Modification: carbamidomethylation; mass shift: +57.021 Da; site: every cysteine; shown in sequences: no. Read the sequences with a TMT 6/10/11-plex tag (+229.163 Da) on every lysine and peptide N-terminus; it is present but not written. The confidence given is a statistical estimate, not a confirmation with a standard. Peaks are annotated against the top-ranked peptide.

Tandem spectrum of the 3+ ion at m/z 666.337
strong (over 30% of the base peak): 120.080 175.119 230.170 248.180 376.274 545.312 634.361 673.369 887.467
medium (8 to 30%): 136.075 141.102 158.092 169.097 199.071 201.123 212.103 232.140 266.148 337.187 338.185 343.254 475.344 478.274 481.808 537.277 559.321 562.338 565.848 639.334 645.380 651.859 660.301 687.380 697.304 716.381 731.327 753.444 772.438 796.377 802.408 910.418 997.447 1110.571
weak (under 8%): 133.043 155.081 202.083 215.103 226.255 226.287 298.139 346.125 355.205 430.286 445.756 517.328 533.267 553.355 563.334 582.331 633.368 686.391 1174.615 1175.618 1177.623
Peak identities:
* 230.170 = cleaved tag
* 673.369 = b4
* 887.467 = b6
* 175.119 = y1
* 545.312 = b3
* 697.304 = y5
* 136.075 = imm Y
* 997.447 = y8
* 772.438 = b5
* 343.254 = b1
* 158.092 = y1-NH3
* 537.277 = y4
* 645.380 = a4
* 910.418 = y7
* 796.377 = y6
* 338.185 = y2
* 133.043 = imm C(cam)
* 430.286 = b2
Best hit: ISN[+0.9840]QVDLSNVCAQYR
Estimated confidence: almost certain
Calculated monoisotopic mass: 1995.9887 Da; Intensity explained: 44%; Bond coverage: 13 of 14; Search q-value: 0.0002; Protein: Nuclear pore complex protein Nup155 (NUP155, O75694); Position in protein: 907-921; Neutral mass: 1995.989 Da

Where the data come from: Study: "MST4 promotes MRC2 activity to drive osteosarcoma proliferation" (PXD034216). The sample under study is from Homo sapiens. Sample details: strain: SaOS-2; material: osteosarcoma cells; tmt mix: MST4 overexpression and empty vector control, three replicates each. Proteolysis was carried out with trypsin. Acquisition: HCD on Orbitrap Fusion.